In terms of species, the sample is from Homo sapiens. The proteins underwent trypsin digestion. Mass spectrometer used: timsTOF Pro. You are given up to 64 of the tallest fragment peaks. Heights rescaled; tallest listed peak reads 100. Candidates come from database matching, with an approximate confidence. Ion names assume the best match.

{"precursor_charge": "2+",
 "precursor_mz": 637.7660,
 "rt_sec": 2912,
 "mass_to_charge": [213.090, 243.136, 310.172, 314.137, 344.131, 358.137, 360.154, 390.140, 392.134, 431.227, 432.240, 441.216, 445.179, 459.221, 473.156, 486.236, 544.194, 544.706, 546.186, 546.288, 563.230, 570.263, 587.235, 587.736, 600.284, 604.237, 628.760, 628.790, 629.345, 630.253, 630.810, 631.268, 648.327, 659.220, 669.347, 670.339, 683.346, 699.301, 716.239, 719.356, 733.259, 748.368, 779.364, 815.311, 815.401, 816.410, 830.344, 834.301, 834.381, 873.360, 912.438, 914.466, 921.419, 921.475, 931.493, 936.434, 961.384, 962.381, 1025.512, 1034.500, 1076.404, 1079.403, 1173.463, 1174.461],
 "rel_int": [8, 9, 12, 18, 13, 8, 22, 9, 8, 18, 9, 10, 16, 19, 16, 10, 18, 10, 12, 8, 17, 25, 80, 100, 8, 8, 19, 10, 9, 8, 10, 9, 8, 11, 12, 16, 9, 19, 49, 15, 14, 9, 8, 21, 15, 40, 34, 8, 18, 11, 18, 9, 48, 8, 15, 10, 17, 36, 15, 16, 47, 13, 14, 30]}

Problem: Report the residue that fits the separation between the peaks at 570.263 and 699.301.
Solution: A gap of 129.038 fits glutamate (E), residue mass 129.043.

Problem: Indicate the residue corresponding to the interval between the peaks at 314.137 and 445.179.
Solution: The spacing comes out at 131.042. That corresponds to methionine (M), residue mass 131.040.

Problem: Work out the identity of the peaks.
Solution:
441.216  y3 +MYK
570.263  y4 +E
699.301  y5 +E
830.344  y6 +M
961.384  y7 +M
1076.404  y8 +D
1173.463  y9 +P
587.235  y9++
314.137  b3 +TPD
445.179  b4 +M
834.301  b7 +MEE
392.134  int(MME)
733.259  int(PDMMEE)
587.736  y9++ 13C

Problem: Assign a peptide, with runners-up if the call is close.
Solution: TPDMMEEMYK
How sure: confident

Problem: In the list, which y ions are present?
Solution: y3, y4, y5, y6, y7, y8 and y9.

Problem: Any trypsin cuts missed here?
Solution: There are none.